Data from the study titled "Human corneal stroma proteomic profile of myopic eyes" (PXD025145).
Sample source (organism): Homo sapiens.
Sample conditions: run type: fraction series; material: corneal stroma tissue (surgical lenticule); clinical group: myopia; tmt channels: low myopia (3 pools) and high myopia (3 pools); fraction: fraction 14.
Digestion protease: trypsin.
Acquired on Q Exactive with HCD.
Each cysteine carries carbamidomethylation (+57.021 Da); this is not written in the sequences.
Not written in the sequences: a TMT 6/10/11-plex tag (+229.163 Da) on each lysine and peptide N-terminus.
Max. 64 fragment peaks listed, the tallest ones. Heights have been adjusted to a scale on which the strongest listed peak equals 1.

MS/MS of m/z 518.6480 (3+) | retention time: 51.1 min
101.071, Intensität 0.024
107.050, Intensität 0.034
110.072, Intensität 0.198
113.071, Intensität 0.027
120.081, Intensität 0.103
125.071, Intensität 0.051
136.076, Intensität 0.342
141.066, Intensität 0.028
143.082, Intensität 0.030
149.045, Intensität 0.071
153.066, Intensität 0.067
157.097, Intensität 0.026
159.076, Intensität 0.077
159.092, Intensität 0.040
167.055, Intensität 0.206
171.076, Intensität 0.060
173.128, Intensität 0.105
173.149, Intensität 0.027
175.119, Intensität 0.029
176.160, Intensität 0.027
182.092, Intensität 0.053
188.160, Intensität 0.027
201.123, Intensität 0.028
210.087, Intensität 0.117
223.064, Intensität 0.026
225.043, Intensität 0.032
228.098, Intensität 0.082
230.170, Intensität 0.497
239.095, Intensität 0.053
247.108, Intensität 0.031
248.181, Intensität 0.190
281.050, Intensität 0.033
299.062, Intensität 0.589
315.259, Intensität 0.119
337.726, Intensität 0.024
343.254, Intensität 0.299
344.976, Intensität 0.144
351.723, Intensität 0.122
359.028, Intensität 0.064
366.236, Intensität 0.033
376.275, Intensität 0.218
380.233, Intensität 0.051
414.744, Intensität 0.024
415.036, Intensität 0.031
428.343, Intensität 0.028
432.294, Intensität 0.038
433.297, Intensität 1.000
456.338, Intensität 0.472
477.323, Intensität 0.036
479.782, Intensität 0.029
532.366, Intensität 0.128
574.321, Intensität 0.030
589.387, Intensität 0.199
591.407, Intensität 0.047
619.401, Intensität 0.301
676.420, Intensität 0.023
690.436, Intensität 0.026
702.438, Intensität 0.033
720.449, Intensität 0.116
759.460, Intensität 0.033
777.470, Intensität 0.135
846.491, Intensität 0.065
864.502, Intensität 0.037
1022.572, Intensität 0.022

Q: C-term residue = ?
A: Lysine [K].

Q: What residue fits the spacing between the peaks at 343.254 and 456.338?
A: Gap: 113.084 | Match: leucine or isoleucine (L/I) | Residue mass: 113.084

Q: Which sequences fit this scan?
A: ILYTGSTGVGK
Est. probability: 99%
Alternative assignments: none

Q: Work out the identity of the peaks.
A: 433.297 (y2) | 230.170 (tag ion) | 456.338 (b2) | 136.076 (Y immonium) | 619.401 (b3) | 343.254 (b1) | 376.275 (y1) | 589.387 (y4) | 777.470 (b5) | 532.366 (y3) | 315.259 (a1) | 720.449 (b4) | 159.076 (internal TG) | 846.491 (b6-H2O) | 380.233 (y6-H2O(2+)) | 591.407 (a3) | 864.502 (b6) | 759.460 (b5-H2O) | 702.438 (b4-H2O) | 141.066 (internal TG-H2O) | 428.343 (a2) | 157.097 (internal GV) | 690.436 (y5) | 1022.572 (b8)